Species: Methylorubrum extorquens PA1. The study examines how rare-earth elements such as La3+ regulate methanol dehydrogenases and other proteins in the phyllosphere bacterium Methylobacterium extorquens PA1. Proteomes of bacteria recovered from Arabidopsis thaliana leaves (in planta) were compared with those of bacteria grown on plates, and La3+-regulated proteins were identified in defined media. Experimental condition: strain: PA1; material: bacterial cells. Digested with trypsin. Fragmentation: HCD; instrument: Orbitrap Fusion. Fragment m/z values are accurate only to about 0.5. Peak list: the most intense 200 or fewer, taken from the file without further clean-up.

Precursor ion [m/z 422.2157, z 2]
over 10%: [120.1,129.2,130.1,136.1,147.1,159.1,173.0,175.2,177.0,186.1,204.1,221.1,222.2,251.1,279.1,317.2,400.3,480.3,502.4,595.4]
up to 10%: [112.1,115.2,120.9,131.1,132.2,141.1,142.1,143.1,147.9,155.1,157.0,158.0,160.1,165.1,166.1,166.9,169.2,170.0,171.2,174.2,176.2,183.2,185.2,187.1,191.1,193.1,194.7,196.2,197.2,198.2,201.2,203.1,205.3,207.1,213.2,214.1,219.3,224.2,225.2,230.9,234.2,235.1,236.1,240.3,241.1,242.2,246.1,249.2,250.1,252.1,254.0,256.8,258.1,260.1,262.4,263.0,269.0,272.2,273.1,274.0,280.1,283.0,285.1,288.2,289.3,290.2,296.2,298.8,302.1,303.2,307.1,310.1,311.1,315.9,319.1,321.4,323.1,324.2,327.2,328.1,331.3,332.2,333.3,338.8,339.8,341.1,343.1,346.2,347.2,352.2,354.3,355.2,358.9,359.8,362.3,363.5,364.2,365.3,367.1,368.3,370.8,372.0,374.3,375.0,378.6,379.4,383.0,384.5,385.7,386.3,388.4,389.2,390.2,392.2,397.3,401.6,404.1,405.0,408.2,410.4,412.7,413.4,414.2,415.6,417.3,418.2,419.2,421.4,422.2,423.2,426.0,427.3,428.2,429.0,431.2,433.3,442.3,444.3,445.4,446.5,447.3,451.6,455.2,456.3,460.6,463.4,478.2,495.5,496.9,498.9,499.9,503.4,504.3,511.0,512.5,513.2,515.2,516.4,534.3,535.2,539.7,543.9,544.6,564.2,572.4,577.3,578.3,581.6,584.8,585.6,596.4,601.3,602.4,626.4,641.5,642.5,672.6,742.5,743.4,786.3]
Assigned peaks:
- 147.1: y1 +K
- 204.1: y2 +G
- 317.2: y3 +I
- 480.3: y4 +Y
- 595.4: y5 +D
- 742.5: y6 +F
- 364.2: b3 +TFD
- 129.2: y1-H2O
- 186.1: y2-H2O
- 346.2: b3-H2O
- 221.1: a2
- 120.1: immonium F
- 136.1: immonium Y
- 596.4: y5 isotope
- 743.4: y6 isotope
Putative IDs:
- TFDYIGK | firm
PTMs: none
Calculated monoisotopic mass: 842.4174 Da
Mass error: -0.7 ppm
Explained intensity: 31%
Cleavages seen: 6 of 6
Protein: Zinc metalloprotease (rseP, A0A1P8QV53)
Residues: 267-273
Taxon: Methylorubrum extorquens
Order not fixed by the main ion series: none